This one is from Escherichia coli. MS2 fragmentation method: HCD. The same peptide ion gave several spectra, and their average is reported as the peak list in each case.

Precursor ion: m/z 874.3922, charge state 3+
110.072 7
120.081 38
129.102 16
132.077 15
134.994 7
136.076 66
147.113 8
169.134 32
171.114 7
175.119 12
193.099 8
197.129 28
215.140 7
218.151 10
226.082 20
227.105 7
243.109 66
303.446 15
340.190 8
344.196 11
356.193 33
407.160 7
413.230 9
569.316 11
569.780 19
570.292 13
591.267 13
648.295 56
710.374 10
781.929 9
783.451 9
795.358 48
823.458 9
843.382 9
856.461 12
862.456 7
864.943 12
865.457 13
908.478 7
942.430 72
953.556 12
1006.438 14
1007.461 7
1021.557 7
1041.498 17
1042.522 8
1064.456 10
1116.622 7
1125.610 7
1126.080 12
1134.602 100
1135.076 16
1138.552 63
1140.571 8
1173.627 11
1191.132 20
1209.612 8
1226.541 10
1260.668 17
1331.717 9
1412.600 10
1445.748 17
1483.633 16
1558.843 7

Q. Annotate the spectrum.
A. y9 (942.430), imm Y (136.076), y11 (1138.552), y7 (648.295), y8 (795.358), imm F (120.081), internal-PV-CO (169.134), internal-PV (197.129), y11(2+) (569.780), y10 (1041.498), y1-H2O (129.102), b12 (1483.633), b7 (1006.438), y6 (591.267), internal-PVF (344.196), y2 (218.151), b11 (1412.600), b9 (1226.541), b6 (843.382), y12 (1209.612), y1 (147.113), internal-GYAD (407.160), b2-NH3 (227.105), b17-NH3(2+) (1007.461)

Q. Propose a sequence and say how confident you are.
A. KDW(+3.99)FDFYGYADAPVFFGGNSDAK, 0.99

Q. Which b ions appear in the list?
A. b6, b7, b9, b11 and b12.

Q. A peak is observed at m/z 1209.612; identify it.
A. The ion observed at m/z 1209.612 is y12. It represents the last 12 residues (APVFFGGNSDAK), charge 1+.

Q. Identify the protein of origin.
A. Nucleoside-specific channel-forming protein Tsx (tsx, P0A927), residues 67 to 89.